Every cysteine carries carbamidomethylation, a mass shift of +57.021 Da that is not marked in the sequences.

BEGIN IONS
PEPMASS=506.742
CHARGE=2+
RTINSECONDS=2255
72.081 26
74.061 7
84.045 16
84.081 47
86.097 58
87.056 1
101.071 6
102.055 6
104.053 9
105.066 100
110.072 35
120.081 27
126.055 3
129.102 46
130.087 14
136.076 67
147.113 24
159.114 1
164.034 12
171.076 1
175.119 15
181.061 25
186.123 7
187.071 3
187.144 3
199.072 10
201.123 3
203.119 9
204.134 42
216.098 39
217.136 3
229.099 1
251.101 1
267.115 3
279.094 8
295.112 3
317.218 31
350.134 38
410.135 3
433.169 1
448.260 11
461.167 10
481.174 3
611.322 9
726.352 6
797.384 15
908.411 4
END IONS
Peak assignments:
136.076,immonium Y
86.097,immonium L/I
84.081,immonium K-NH3
129.102,y_1-H2O
204.134,y_2
216.098,b_2
350.134,int(ADY)
317.218,y_3
147.113,y_1
84.045,immonium Q-NH3
797.384,y_7
130.087,y_1-NH3
448.260,y_4
199.072,b_2-NH3
104.053,immonium M
611.322,y_5
186.123,y_2-H2O
726.352,y_6
101.071,immonium Q
908.411,y_8-NH3
481.174,int(ADYM)
410.135,int(DYM)
295.112,int(YM)
267.115,int(YM-CO)
187.071,int(AD)
First choice: SQADYMLGK
Est. probability: 0.99
Mods: none
Calculated mass: 1011.4695 Da
Explained intensity: 63%
Backbone bonds with an ion: 7 of 8
Observed mass: 1011.469 Da

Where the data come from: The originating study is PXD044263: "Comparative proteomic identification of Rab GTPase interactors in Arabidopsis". Species of origin: Arabidopsis thaliana. Peptides were produced with trypsin as the protease. Instrument = Q Exactive.